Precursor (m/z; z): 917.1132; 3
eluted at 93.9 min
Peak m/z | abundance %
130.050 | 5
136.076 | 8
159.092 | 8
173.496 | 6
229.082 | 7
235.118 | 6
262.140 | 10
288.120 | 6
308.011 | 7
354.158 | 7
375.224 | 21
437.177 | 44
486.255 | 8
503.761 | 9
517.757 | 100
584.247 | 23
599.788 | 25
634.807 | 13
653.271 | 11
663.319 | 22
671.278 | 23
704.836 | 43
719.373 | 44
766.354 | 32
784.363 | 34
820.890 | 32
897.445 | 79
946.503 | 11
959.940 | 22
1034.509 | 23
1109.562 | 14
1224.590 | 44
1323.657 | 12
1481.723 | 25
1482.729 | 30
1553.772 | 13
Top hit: [Formyl]-AEAHFSLIHYAGTVDYNITGWLDK
Estimated confidence: 0.90
Alternative assignments: none
PTMs: formylation on the N-terminus | Monoisotopic mass: 2748.3184 Da | Bonds covered: 16 of 23 | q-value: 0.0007 | Protein match: Myosin-2 (Myh2, G3UW82) | Location: 576-599 | Measured neutral mass: 2748.318 Da
What each peak is: 262.14 y2 +DK; 375.22 y3 +L; 719.37 y6 +TGW; 946.50 y8 +NI; 1109.56 y9 +Y; 1224.59 y10 +D; 1323.66 y11 +V; 1481.72 y13 +GT; 229.08 b2 +[Formyl]-AE; 437.18 b4 +AH; 584.25 b5 +F; 671.28 b6 +S; 784.36 b7 +L; 897.45 b8 +I; 1034.51 b9 +H; 517.76 b9^2+; 634.81 b11^2+ +YA; 663.32 b12^2+ +G; 820.89 b15^2+ +TVD; 653.27 b6-H2O; 766.35 b7-H2O; 704.84 b13-H2O^2+; 136.08 immonium Y; 159.09 immonium W; 1482.73 y13 M+1

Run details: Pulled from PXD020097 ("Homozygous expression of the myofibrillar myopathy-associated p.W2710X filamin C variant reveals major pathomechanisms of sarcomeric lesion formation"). Taxonomy: Mus musculus. The sample: material: soleus muscle fiber sarcoplasm, laser-microdissected; extract: tryptic digest. Enzyme: trypsin. Instrument for these spectra: Q Exactive.